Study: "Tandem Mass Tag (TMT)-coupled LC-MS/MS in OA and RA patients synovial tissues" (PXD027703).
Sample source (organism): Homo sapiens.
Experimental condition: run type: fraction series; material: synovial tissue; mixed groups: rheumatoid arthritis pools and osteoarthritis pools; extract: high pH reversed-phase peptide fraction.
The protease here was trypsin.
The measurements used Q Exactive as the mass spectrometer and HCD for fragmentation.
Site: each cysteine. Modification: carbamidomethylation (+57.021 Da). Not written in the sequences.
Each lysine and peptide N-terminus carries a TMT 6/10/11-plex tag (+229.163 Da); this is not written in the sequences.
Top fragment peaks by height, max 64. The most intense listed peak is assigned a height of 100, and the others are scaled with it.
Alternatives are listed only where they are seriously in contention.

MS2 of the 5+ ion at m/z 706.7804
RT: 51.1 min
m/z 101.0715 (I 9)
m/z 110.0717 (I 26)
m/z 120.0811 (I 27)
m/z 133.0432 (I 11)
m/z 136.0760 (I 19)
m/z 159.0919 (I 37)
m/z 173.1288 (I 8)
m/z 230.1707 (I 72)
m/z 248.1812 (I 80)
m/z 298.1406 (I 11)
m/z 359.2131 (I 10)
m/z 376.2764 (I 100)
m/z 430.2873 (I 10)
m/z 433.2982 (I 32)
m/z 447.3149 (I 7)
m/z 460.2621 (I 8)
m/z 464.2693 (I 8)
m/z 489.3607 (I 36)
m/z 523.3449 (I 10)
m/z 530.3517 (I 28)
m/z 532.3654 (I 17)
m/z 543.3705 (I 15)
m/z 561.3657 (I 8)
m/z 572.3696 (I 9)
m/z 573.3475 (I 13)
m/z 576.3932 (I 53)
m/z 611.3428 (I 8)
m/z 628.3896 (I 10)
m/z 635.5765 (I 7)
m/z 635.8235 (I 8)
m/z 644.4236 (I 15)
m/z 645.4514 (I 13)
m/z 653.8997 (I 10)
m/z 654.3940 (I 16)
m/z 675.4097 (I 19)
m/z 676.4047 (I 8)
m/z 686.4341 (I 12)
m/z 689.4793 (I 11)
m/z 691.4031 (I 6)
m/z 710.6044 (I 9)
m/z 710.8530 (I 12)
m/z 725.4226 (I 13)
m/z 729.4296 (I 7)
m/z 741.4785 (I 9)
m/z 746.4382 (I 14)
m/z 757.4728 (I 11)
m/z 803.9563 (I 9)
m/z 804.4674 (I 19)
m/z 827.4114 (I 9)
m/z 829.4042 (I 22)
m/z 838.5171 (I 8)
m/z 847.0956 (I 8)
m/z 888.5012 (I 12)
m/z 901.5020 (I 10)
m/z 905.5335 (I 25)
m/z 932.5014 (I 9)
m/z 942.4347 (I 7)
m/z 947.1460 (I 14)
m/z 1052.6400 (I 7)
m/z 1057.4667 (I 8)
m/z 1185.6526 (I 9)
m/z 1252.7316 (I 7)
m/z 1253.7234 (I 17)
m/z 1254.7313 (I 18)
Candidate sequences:
#1 VTITCQASQDISNYLNWYQQKPGK (90%)
Modifications: only the fixed ones
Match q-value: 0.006
Protein: Immunoglobulin kappa variable 1-33 (IGKV1-33, P01594)
Protein positions: 41-64
Precursor neutral mass: 3528.866 Da
Residues whose order the peaks leave open: V1-T2, C5-Q6, A7-L15, N16-W17, Q19-K21
Explained peaks:
376.2764: y(1)
433.2982: y(2)
530.3517: y(3)
572.3696: y(6) 2+
653.8997: y(7) 2+
803.9563: y(9) 2+
430.2873: b(2)
543.3705: b(3)
644.4236: b(4)
932.5014: b(6)
101.0715: immonium Q
133.0432: immonium C(cam)
136.0760: immonium Y
159.0919: immonium W
230.1707: tag ion
Further peaks fit a co-eluting peptide: ETLLAMFK/2 at m/z 705.93, with b(2) 460.2621, y(2) 523.3449, b(3) 573.3475, b(4) 686.4341, y(4) 725.4226, b(5) 757.4728, y(7) 1052.6400